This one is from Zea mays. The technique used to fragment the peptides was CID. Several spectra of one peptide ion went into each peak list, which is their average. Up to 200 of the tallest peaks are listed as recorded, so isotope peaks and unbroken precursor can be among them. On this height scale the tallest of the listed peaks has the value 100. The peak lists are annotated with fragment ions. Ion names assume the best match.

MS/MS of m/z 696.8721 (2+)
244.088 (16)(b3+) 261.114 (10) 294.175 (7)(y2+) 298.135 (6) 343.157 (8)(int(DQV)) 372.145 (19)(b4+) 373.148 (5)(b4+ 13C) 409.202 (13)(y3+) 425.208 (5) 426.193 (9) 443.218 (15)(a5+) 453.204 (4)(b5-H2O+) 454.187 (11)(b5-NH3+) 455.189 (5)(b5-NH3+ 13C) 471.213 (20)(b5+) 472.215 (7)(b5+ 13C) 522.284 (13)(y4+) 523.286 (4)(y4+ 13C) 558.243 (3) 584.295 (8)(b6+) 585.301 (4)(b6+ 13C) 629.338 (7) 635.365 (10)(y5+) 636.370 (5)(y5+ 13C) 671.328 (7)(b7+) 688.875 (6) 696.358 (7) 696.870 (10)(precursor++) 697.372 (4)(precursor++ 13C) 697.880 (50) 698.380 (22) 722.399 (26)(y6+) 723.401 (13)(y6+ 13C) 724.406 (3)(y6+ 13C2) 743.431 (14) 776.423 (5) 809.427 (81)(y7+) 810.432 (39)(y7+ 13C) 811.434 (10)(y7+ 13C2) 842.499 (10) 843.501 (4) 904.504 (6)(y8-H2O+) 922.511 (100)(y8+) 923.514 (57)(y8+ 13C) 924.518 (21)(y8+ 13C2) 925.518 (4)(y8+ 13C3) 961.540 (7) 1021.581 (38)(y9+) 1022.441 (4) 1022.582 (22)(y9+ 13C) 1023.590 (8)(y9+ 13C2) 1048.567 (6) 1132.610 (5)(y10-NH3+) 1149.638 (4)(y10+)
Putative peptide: GADQVLSSLLDFK
ID confidence: 99%
Alternative assignments: none
Molecular formula: C62H101N15O21 | Calculated mass: 1391.7296 Da